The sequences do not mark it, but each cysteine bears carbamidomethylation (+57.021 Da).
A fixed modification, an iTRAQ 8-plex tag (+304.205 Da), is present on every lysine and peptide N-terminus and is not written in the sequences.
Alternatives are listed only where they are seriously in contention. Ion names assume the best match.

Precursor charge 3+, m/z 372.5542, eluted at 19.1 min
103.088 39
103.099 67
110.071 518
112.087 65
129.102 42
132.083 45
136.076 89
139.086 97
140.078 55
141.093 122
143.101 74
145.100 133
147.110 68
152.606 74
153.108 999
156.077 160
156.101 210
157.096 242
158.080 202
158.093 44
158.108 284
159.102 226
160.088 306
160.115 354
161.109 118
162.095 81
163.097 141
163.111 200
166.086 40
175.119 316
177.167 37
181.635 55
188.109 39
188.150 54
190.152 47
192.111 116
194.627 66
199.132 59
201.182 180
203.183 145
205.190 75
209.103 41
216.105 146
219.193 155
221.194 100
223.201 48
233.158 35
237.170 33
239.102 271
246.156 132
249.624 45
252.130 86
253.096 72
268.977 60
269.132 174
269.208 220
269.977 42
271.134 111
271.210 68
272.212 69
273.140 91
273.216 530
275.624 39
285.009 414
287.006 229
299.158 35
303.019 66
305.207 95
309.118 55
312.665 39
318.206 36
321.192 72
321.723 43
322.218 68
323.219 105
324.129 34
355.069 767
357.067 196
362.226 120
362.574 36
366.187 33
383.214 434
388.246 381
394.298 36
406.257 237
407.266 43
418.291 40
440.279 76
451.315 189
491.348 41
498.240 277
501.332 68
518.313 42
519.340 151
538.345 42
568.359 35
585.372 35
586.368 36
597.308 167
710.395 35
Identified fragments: y1 +R 175.119; y2 +A 246.156; y3 +H 383.214; y3++ 192.111; y4 +D 498.240; y4++ 249.624; y5 +V 597.308; y5++ 299.158; y6 +L 710.395; b1 +T 406.257; b2 +L 519.340; y1-NH3 158.093; y3-NH3 366.187; b2-H2O 501.332; a2 491.348; imm H 110.071; imm R-NH3 112.087
Candidate: TLVDHAR
Estimated confidence: firm, 99%
Molecular formula: C41[13C]7H82N15[15N]O14
Precursor error: +0.5 ppm
Bonds covered: 6 of 6
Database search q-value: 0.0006
From protein: Proteasome subunit alpha type (C7M84_009489, A0A3R7PNG1)
Position in protein: 87-93

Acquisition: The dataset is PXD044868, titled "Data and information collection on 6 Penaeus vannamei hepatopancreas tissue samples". Sample organism: Penaeus vannamei. Sample details: material: hepatopancreas; treatment: white spot syndrome virus infection; time: 12 h post infection. The proteins had been digested by trypsin. The data come from Q Exactive HF.